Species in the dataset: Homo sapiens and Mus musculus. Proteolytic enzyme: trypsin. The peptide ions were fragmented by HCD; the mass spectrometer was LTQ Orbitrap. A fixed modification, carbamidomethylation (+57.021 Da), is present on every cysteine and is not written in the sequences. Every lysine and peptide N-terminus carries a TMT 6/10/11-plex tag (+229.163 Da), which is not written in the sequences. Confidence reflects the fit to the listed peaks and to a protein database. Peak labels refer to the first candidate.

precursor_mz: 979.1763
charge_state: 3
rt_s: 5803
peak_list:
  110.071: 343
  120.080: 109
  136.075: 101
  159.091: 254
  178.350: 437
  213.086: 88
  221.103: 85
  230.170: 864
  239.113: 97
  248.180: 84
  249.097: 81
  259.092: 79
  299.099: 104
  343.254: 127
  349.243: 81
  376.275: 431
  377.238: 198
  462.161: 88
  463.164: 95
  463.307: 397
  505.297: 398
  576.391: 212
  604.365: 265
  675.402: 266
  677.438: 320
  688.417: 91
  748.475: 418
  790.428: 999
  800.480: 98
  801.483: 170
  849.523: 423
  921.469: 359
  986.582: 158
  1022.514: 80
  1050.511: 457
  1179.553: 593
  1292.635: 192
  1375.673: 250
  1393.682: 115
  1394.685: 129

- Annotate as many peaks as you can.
  y1 at 376.28, y2 at 463.31, y3 at 576.39, y4 at 677.44, y5 at 748.48, y6 at 849.52, y7 at 986.58, b1 at 377.24, b2 at 505.30, b3 at 604.37, b4 at 675.40, b5 at 790.43, b6 at 921.47, b7 at 1050.51, b8 at 1179.55, b9 at 1292.64, b10 at 1393.68, b10-H2O at 1375.67, a1 at 349.24, a7 at 1022.51, internal HT-H2O at 221.10, internal HT at 239.11, internal EE at 259.09, immonium H at 110.07, immonium F at 120.08, immonium W at 159.09, cleaved tag at 230.17, b10 isotope at 1394.69

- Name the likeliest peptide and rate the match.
    FQVADMEELTIWEQHTATLSK (almost certain, 99%)

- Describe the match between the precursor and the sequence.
  The mass error is -4.5 ppm, as the calculated m/z is 979.1807.

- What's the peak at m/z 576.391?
  m/z 576.391 is labelled y3, which refers to the last 3 residues (LSK), charge 1+.

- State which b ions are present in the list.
  b1, b2, b3, b4, b5, b6, b7, b8, b9 and b10.